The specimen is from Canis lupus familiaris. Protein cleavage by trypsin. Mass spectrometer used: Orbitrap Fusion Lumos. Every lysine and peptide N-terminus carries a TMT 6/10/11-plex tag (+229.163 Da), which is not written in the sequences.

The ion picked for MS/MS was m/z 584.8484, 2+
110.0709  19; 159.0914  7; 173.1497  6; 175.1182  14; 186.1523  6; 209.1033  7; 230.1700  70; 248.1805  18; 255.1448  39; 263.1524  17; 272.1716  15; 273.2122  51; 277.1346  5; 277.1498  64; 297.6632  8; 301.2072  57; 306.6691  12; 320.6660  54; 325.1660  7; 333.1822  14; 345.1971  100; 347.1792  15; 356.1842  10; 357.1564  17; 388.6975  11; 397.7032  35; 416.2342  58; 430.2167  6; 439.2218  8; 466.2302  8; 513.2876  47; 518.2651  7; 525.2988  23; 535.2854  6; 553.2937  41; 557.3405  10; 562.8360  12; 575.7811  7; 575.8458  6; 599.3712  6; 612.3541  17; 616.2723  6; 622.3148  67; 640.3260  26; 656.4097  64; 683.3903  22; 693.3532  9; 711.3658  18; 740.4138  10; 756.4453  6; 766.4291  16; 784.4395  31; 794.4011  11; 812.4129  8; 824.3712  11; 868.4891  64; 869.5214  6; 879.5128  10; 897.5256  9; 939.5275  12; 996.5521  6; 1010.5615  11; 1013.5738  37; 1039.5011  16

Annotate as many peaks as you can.
y1+ at 175.12 | y2+ at 272.17 | y5+ at 557.34 | y6+ at 656.41 | y8+ at 868.49 | b1+ at 301.21 | b3+ at 513.29 | b4+ at 612.35 | b5+ at 683.39 | b6+ at 784.44 | b7+ at 897.53 | y2-NH3+ at 255.14 | b6-H2O+ at 766.43 | b7-H2O+ at 879.51 | a1+ at 273.21 | a6+ at 756.45 | precursor-H2O++ at 575.85 | intact tag at 230.17

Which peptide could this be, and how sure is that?
APDVATLPR - secure

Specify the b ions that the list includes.
b1, b3, b4, b5, b6 and b7.